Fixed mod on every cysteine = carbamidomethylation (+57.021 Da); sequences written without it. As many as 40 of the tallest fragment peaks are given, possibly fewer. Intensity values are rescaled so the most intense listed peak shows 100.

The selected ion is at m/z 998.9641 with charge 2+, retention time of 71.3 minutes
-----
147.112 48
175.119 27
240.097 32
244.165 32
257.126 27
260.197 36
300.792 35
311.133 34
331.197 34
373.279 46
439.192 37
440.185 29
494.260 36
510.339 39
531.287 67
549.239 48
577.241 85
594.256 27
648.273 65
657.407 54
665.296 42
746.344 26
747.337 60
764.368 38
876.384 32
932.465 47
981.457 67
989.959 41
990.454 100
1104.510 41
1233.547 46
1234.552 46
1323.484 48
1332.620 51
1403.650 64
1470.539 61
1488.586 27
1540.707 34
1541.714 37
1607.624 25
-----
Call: QQAEHAVEGDCDFHILK
Confidence: 99%
Calculated monoisotopic mass: 1995.9109 Da; Cleavages seen: 12 of 16; Taxon: Rattus norvegicus; Order taken from the database: A3-E4, G9-D10, C11-D12
Peaks accounted for: 147.112 is y1 | 240.097 is b2-17 | 257.126 is b2 | 260.197 is y2 | 311.133 is b3-17 | 373.279 is y3 | 439.192 is b4-18 | 510.339 is y4 | 577.241 is b5-17 | 594.256 is b5 | 648.273 is b6-17 | 657.407 is y5 | 665.296 is b6 | 746.344 is b7-18 | 747.337 is b7-17 | 764.368 is b7 | 876.384 is b8-17 | 932.465 is y7 | 989.959 is precursor-18^2+ | 990.454 is precursor-17^2+ | 1104.510 is y9 | 1233.547 is y10 | 1234.552 is y10 isotope | 1323.484 is b12-17 | 1332.620 is y11 | 1403.650 is y12 | 1470.539 is b13-17 | 1540.707 is y13 | 1541.714 is y13 isotope | 1607.624 is b14-17

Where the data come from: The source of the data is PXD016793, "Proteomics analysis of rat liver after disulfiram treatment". Species of origin: Rattus norvegicus. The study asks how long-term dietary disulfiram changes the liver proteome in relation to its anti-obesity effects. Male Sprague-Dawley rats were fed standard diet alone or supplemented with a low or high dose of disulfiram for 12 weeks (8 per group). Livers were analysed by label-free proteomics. Conditions of this sample: strain: Sprague-Dawley; material: liver; treatment: disulfiram; dose: 100 mg/kg body weight; medium: standard diet; time: 12 weeks. enzyme=trypsin. Recorded with HCD fragmentation (instrument: Q Exactive).